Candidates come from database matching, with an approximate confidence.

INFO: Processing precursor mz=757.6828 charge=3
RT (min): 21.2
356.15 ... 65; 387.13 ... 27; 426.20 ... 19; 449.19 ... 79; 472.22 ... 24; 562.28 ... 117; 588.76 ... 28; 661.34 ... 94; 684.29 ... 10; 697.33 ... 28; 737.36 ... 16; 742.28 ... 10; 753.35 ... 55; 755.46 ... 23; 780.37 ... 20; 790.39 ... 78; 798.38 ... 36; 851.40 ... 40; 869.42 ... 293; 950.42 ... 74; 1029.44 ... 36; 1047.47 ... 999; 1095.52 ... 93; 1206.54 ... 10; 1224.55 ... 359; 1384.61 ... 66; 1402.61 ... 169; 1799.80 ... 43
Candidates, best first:
* C[+39.9949]SLKPGATAPEEPC[+57.0215]EVIC[+57.0215]NR, likely, 70%
Ion assignments: y8 1047.47; b12 1224.55; b9 869.42; y11 1402.61; y4 562.28; y5 661.34; b11 1095.52; y3 449.19; y6 790.39; y7 950.42; y11-H2O 1384.61; int(PEE) 356.15; y16 1799.80; b9-H2O 851.40; b8 798.38; b7 697.33; y9^2+ 588.76; int(EPC[+57.0215]) 387.13; b4 472.22; b8-H2O 780.37; b12-H2O 1206.54

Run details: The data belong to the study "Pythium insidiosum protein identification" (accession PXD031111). Species: Pythium sp. PV So7. Conditions of this sample: strain: Pi-S; material: cell-free culture filtrate; medium: Sabouraud dextrose broth; time: 7 days; treatment: 37 °C (body temperature). Cleavage enzyme: trypsin. Which instrument? Bruker Daltonics micrOTOF series.